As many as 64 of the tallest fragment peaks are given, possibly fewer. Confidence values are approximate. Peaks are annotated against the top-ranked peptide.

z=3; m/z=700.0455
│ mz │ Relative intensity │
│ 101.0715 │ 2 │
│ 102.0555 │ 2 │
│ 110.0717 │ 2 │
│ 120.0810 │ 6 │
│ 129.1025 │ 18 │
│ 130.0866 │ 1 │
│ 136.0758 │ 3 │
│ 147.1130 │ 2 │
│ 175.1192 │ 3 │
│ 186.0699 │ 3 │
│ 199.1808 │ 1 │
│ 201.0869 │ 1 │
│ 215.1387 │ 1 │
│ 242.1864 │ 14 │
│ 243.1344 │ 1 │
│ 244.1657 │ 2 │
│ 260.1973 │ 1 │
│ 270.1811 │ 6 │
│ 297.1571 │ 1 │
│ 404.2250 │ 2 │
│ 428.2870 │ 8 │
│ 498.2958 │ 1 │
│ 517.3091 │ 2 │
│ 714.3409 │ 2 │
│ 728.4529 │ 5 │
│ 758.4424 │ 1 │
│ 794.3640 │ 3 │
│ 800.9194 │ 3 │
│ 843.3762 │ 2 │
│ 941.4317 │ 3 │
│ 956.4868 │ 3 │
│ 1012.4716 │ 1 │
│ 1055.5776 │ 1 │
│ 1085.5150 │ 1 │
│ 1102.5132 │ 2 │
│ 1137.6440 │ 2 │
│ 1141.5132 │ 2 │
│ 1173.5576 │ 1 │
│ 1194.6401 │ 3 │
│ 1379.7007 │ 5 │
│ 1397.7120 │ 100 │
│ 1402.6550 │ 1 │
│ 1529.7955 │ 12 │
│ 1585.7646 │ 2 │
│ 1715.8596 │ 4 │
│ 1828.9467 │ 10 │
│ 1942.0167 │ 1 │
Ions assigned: 129.1025 is a1+ | 130.0866 is y1-NH3+ | 147.1130 is y1+ | 242.1864 is a2+ | 260.1973 is y2+ | 270.1811 is b2+ | 428.2870 is y4+ | 498.2958 is b4+ | 758.4424 is y7+ | 800.9194 is y16++ | 1529.7955 is y15+ | 1715.8596 is y17+ | 1828.9467 is y18+ | 1942.0167 is y19+
Putative IDs:
* [Carbamidomethyl]-VLLDAPC[Carbamidomethyl]SGTGVISKDPAIK (very weak, 35%)
Precursor neutral mass: 2097.115 Da

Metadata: This sample is of Gallus gallus origin. The study compares the protein composition of mitotic chromosome scaffolds from chicken cells with the condensin subunit SMC2 switched on or off. It uses SILAC labelling so that both conditions are mixed and quantified within the same runs. Sample details: material: mitotic chromosome scaffold; silac mix: SMC2 on versus SMC2 off. enzyme=trypsin. Measurements were performed with LTQ Orbitrap Velos as the instrument.